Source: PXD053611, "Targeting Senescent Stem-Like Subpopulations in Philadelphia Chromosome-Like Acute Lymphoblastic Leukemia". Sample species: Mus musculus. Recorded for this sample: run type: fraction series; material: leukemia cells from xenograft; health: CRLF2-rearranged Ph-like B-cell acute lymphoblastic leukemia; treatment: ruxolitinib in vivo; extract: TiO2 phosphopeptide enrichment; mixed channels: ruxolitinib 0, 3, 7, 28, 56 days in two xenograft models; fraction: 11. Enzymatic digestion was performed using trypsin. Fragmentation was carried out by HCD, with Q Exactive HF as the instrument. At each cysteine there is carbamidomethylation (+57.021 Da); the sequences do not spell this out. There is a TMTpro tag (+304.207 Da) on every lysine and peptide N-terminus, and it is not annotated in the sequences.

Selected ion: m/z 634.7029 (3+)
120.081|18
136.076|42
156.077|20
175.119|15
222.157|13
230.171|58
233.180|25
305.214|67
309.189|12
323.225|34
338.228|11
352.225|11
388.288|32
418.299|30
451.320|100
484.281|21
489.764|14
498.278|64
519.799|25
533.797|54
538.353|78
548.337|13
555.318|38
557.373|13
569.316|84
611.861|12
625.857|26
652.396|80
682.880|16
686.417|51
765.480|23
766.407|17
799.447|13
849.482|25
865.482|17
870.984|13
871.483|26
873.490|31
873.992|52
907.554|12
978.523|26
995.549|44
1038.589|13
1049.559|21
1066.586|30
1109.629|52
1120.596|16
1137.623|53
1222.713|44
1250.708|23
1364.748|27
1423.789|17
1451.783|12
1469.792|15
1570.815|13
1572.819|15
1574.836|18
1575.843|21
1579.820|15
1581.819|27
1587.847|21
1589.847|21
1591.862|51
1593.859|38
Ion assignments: 451.320: y1+ +K; 538.353: y2+ +S; 652.396: y3+ +N; 765.480: y4+ +L; 907.554: y6+ +AA; 418.299: b1+ +L; 352.225: b3++ +RE; 995.549: b5+ +YE; 498.278: b5++; 1066.586: b6+ +A; 533.797: b6++; 1137.623: b7+ +A; 569.316: b7++; 1250.708: b8+ +L; 625.857: b8++; 1364.748: b9+ +N; 682.880: b9++; 1451.783: b10+ +S; 557.373: b2-NH3+; 686.417: b3-NH3+; 849.482: b4-NH3+; 978.523: b5-NH3+; 489.764: b5-NH3++; 1049.559: b6-NH3+; 1120.596: b7-NH3+; 1038.589: a6+; 1109.629: a7+; 1222.713: a8+; 1423.789: a10+; 136.076: Imm-Y; 305.214: tag ion
Suggested sequence: LREYEAALNSK
Confidence: 99%
Mods: only the fixed ones
Molecular formula: C72[13C]14H142N18[15N]4O25
Mass error: +0.1 ppm
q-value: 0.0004
From protein: Lamin-B1 (Lmnb1, P14733)
Precursor neutral mass: 1901.087 Da